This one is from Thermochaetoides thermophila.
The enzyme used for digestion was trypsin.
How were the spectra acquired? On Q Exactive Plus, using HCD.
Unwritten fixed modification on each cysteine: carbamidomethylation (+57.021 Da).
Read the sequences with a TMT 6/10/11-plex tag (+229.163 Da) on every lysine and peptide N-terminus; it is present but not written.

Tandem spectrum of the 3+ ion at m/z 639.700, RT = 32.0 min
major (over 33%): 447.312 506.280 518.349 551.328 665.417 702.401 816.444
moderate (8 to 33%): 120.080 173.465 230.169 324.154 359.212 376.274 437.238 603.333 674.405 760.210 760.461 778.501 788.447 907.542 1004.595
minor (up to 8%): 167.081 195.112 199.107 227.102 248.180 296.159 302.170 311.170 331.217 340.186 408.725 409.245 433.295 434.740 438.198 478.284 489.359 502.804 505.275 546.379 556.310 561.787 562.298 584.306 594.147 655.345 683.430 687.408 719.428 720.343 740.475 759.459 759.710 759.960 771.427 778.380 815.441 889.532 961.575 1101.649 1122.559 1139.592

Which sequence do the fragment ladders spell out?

Precursor: m/z 639.700; charge: 3+; neutral mass: 1916.078 Da.

y-ion series, C-terminus onward, starting at 19.018 (water plus a proton):
y1 376.274: +357.256 = K(+229.16)
y2 447.312: +71.038 = A
y3 518.349: +71.037 = A
y4 665.417: +147.068 = F
y5 778.501: +113.084 = L/I
y6 907.542: +129.041 = E
y7 1004.595: +97.053 = P
y8 1101.649: +97.054 = P
Delta (MH+ - last y): 815.44 = a gap that this step does not resolve

b series read N-terminus first; origin at a proton (1.007):
b1 359.212: +358.205 = E with the terminal +229.16
b2 506.280: +147.068 = F
b3 603.333: +97.053 = P
b4 702.401: +99.068 = V
b5 816.444: +114.043 = N
b? 1139.592: +323.148 = maybe H + W; order not shown

The peptide in the match is EFPVNPPELFAAK, at 1916.081 Da by calculation. Note that the steps do not separate L from I.

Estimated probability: 99%
Peak annotations: 816.444 (b5), 551.328 (y8++), 518.349 (y3), 665.417 (y4), 702.401 (b4), 506.280 (b2), 447.312 (y2), 1004.595 (y7), 376.274 (y1), 324.154 (internal PPE), 788.447 (a5), 778.501 (y5), 674.405 (a4), 230.169 (tag ion), 359.212 (b1), 437.238 (internal PPEL), 907.542 (y6), 603.333 (b3), 120.080 (immonium F), 771.427 (y12-NH3++), 227.102 (internal PE), 340.186 (internal PEL), 195.112 (internal PP), 1139.592 (b8), 584.306 (internal PPELF), 502.804 (y7++), 478.284 (a2), 331.217 (a1), 889.532 (y6-H2O), 1101.649 (y8), 311.170 (internal PVN), 199.107 (internal PE-CO), 1122.559 (b8-NH3), 505.275 (internal PVNPP), 655.345 (internal PPELFA), 438.198 (internal NPPE)